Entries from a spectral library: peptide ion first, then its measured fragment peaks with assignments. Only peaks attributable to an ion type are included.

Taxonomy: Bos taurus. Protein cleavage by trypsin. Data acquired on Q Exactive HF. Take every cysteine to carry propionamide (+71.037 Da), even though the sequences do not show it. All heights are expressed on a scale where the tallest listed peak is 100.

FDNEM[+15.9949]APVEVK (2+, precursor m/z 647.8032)
ion 789.4073: 23 = y7
ion 642.3812: 38 = y6
ion 571.3453: 57 = y5
ion 375.2236: 17 = y3
ion 357.2124: 17 = y3-H2O
ion 263.1012: 25 = b2
ion 246.1797: 26 = y2
ion 235.1068: 20 = a2
ion 147.1121: 25 = y1
ion 130.0857: 8 = y1-NH3
ion 129.1016: 27 = y1-H2O
ion 120.0810: 100 = imm. F
Posterior probability: 99%

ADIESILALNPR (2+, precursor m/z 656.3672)
ion 1012.5840: 23 = y9
ion 883.5387: 54 = y8
ion 796.5083: 26 = y7
ion 683.4238: 100 = y6
ion 611.2949: 18 = b6-H2O
ion 570.3366: 54 = y5
ion 499.2982: 45 = y4
ion 498.2210: 25 = b5-H2O
ion 429.2010: 14 = b4
ion 386.2133: 27 = y3
ion 300.1548: 23 = b3
ion 272.1703: 35 = y2
ion 175.1191: 51 = y1
ion 102.0551: 29 = imm. E
Posterior probability: 98%